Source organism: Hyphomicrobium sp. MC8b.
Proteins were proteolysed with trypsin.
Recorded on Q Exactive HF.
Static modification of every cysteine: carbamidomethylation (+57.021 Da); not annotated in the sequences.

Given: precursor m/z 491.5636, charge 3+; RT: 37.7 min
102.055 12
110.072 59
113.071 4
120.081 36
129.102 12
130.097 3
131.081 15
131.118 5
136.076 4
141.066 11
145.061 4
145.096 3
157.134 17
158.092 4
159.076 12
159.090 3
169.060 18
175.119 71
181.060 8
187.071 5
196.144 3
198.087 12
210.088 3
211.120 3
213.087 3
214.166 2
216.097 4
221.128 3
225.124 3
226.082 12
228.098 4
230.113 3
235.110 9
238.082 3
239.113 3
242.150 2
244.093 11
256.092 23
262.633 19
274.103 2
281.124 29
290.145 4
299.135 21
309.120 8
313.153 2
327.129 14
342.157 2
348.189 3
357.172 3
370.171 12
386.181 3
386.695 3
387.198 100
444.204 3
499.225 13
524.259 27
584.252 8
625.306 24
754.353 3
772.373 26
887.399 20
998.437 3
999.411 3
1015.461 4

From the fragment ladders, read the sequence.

A neutral mass of 1471.669 Da follows from the precursor at m/z 491.5636 with charge 3+.

y ions in order from the C-terminus, measured from water plus a proton (19.018):
y1 175.119: +156.101 = R
y2 290.145: +115.026 = D
y3 387.198: +97.053 = P
y4 524.259: +137.061 = H
y5 625.306: +101.047 = T
y6 772.373: +147.067 = F
y7 887.399: +115.026 = D
y8 1015.461: +128.062 = Q
MH+ minus the last y ion: 457.22 = a gap of unknown composition

In the b series, reading runs from the N-terminus and begins at a proton (1.007):
b(n) 187.071: +186.064 = perhaps W, or A + D, or E + G (order unknown)
b(n) 274.103: +87.032 = S

From b 274.103, y 1015.461 and the neutral mass: 184.12 = perhaps A + L/I (order unknown)

Together the steps give <186.064>S<184.12>QDFTHPDR, with each open stretch written as its mass.

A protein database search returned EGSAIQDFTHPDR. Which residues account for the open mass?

EG accounts for the 186.064 gap (calc. 186.064).
AI accounts for the 184.12 gap (calc. 184.121).
The peptide's calculated mass is 1471.669 Da.

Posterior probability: 0.99
Peaks accounted for:
m/z 102.055: a1
m/z 110.072: H immonium
m/z 120.081: F immonium
m/z 145.061: internal-GS
m/z 158.092: y1-NH3
m/z 159.076: a2
m/z 169.060: b2-H2O
m/z 175.119: y1
m/z 187.071: b2
m/z 198.087: internal-GSA-H2O
m/z 211.120: internal-TH-CO
m/z 213.087: internal-PD
m/z 216.097: internal-GSA
m/z 239.113: internal-TH
m/z 242.150: internal-IQ
m/z 244.093: internal-QD
m/z 256.092: b3-H2O
m/z 262.633: y4^2
m/z 274.103: b3
m/z 290.145: y2
m/z 313.153: y5^2
m/z 327.129: b4-H2O
m/z 370.171: y3-NH3
m/z 386.181: internal-FTH
m/z 386.695: y6^2
m/z 387.198: y3
m/z 444.204: y7^2
m/z 499.225: y8-H2O^2
m/z 524.259: y4
m/z 625.306: y5
m/z 772.373: y6
m/z 887.399: y7
m/z 998.437: y8-NH3
m/z 1015.461: y8